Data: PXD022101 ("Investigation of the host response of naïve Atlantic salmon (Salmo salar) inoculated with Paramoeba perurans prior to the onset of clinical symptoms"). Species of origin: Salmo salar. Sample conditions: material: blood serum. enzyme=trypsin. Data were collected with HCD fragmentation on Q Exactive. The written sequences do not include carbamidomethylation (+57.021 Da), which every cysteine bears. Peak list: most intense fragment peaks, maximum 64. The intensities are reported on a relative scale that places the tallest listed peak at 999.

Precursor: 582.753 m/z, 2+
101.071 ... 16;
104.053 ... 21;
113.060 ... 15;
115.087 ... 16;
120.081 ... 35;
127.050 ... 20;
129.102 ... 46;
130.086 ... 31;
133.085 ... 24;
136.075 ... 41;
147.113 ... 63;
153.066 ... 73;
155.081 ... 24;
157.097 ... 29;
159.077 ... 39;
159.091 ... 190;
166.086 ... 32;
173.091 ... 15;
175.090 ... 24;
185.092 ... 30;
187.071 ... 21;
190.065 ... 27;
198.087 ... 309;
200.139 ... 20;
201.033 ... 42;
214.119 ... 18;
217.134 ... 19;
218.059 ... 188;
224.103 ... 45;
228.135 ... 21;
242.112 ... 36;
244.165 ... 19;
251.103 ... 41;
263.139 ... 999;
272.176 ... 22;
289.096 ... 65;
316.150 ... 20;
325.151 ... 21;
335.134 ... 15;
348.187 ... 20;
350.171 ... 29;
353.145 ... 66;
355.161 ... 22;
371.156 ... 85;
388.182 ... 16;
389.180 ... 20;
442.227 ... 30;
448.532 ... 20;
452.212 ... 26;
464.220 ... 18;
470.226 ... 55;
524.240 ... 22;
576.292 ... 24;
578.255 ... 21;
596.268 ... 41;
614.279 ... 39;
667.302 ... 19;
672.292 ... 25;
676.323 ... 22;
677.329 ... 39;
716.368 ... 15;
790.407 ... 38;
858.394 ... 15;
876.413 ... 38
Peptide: GCAPGSEVGSPF
Confidence in the match: uncertain
Measured neutral mass: 1163.491 Da
Peak identities: [(166.086, "y1"), (263.139, "y2"), (350.171, "y3"), (876.413, "y9"), (218.059, "b2"), (289.096, "b3"), (389.180, "y4-H2O"), (858.394, "y9-H2O"), (190.065, "a2"), (129.102, "internal-VG-CO"), (155.081, "internal-PG"), (157.097, "internal-VG"), (185.092, "internal-SP"), (224.103, "internal-PGS-H2O"), (242.112, "internal-PGS"), (316.150, "internal-SEV"), (371.156, "internal-PGSE"), (470.226, "internal-PGSEV"), (120.081, "F immonium")]